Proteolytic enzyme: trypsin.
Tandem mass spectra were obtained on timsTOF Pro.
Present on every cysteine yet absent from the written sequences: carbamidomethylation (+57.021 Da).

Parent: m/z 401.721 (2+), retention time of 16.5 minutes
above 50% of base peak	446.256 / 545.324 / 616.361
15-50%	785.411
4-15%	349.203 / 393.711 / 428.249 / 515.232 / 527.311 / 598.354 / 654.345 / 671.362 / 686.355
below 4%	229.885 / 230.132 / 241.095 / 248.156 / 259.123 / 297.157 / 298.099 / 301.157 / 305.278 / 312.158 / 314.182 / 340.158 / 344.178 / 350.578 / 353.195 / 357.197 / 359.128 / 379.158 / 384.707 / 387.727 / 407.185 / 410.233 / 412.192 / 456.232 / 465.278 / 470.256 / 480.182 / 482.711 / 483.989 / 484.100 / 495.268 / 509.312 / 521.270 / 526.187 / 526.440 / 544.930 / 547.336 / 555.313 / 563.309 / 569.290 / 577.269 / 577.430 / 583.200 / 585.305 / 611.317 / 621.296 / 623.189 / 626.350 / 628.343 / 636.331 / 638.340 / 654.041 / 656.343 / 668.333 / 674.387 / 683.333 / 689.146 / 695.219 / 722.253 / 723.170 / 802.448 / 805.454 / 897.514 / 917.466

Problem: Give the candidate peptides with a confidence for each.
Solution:
1) WAVPTTK 99%

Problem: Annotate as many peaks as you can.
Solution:
616.36 y6
446.26 y4
545.32 y5
527.31 y5-H2O
428.25 y4-H2O
349.20 y3
598.35 y6-H2O
230.13 a2
357.20 b3
656.34 b6
628.34 a6
638.34 b6-H2O
248.16 y2

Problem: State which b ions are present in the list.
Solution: b3 and b6.

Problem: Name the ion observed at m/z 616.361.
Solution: The ion y6 gives the peak at m/z 616.361; it corresponds to the last 6 residues (AVPTTK), charge 1+.

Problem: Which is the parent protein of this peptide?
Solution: UDP-galactopyranose mutase (PDIGIT_LOCUS7641, A0A9W4XN45), residues 191 to 197.

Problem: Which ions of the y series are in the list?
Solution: y2, y3, y4, y5 and y6.